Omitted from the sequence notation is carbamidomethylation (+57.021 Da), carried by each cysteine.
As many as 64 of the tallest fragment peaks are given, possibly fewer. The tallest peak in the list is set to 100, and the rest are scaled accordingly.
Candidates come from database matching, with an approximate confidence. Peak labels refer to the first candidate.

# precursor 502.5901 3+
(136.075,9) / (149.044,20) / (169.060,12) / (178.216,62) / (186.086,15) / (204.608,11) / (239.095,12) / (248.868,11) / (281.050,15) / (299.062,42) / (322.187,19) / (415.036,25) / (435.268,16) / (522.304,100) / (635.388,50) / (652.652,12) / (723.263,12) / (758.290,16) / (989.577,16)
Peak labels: 322.187: y2 +FR; 435.268: y3 +L; 522.304: y4 +S; 635.388: y5 +L; 989.577: y9; 186.086: b2 +GQ; 758.290: b8; 169.060: b2-NH3
Candidate: GQSEDPGSLLSLFR
Confidence: 99%
PTMs: none
Molecular formula: C65H104N18O23
Calculated mass: 1504.7522 Da
Mass error: -2.5 ppm
Explained intensity: 51%
Bonds covered: 7 of 13
Taxon: Homo sapiens
Residues whose order the peaks leave open: G1-Q2, S3-D5, P6-S8, F13-R14

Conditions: Material from Homo sapiens was analysed. Experimental condition: material: retinal pigment epithelium, organelle-enriched fraction; clinical group: no AMD (Minnesota Grading System stage 1). Proteolysis was carried out with trypsin. Instrument | Orbitrap Fusion Lumos.